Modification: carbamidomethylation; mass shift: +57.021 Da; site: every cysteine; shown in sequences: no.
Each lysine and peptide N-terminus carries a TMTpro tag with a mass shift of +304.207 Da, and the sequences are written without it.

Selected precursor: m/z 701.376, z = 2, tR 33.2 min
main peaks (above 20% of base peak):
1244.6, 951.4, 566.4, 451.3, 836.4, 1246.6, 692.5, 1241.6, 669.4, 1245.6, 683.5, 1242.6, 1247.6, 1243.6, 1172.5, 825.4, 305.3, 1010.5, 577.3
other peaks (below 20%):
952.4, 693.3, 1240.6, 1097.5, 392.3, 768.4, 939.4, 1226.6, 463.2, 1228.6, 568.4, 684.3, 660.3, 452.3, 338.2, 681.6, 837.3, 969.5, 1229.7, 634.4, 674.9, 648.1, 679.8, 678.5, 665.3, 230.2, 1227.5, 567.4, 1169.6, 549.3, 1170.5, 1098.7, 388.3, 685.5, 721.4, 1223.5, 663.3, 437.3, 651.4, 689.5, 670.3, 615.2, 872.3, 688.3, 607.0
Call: SANGSDDK (99%)
Elemental formula: C45[13C]14H98N12[15N]4O22; Theoretical neutral mass: 1400.7393 Da; Matched intensity: 43%; Bonds covered: 7 of 7; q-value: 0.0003; Organism: Homo sapiens; Precursor neutral mass: 1400.737 Da
Peak labels: y1+ (451.3), y2+ (566.4), y4+ (768.4), y5+ (825.4), y6+ (939.4), y7+ (1010.5), b1+ (392.3), b2+ (463.2), b3+ (577.3), b4+ (634.4), b5+ (721.4), b6+ (836.4), b7+ (951.4), y3-H2O+ (663.3), p-H2O++ (692.5), y1+ iso1 (452.3), y2+ iso1 (567.4), b6+ iso1 (837.3), b7+ iso1 (952.4)

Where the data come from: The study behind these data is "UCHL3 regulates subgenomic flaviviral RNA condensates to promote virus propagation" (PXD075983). Organism: Homo sapiens. Biotin-labelled proteins captured on streptavidin magnetic beads, eluted by boiling, digested, TMT labelled, peptides fractionated; LC-MS/MS on Q Exactive Orbitrap. Sample conditions: strain: HEK293; material: streptavidin pulldown of cell lysate; extract: biotinylated proteins (BASU proximity labelling, streptavidin enrichment); mixed conditions: ZIKV sfRNA-BoxB or control RNA motif, Zika virus or mock infection. Digestion enzyme: trypsin. Setup: Q Exactive HF, CID. The fragment scans are low resolution (about ±0.5 m/z).